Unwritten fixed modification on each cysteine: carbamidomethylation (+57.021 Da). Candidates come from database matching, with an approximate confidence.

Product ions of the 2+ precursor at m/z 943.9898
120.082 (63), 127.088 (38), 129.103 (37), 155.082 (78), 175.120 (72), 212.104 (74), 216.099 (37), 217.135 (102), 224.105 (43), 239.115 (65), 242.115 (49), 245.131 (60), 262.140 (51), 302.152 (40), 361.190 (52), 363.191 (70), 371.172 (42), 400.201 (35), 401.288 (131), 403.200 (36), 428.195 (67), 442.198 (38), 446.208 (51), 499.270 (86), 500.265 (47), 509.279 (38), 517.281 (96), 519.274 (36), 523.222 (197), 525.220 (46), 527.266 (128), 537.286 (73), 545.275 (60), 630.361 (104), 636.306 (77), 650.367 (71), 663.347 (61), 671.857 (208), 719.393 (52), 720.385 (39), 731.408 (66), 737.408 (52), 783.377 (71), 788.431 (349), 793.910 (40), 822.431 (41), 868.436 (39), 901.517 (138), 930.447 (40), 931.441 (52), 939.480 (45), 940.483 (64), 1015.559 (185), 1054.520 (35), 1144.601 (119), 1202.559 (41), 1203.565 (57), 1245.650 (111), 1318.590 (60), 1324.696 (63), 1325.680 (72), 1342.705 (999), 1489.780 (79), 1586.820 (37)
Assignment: VGSGPFPTENLGTGGDLLR (secure, 99%)
Chemical formula: C82H131N23O28
Monoisotopic mass: 1885.9534 Da
Share of listed intensity explained: 67%
Bonds covered: 13 of 18
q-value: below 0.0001
Observed mass: 1885.965 Da
Identified fragments: F immonium = 120.08; int GP-CO = 127.09; a2 = 129.10; int GP = 155.08; y1 = 175.12; int GTG = 216.10; int PF-CO = 217.14; int SGP-H2O = 224.11; int SGP = 242.12; int PF = 245.13; int GPF = 302.15; y3 = 401.29; int PTEN = 442.20; a6 = 517.28; b6-H2O = 527.27; b6 = 545.28; y6 = 630.36; y13-NH3²⁺ = 663.35; y13²⁺ = 671.86; y7 = 731.41; y8 = 788.43; y15²⁺ = 793.91; y16²⁺ = 822.43; y9 = 901.52; y10 = 1015.56; y11 = 1144.60; y12 = 1245.65; y13-H2O = 1324.70; y13-NH3 = 1325.68; y13 = 1342.71; y14 = 1489.78; y15 = 1586.82

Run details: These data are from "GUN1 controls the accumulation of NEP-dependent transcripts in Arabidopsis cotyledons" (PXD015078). Sample from Arabidopsis thaliana. Proteolytic enzyme: trypsin. Data were collected on Q Exactive.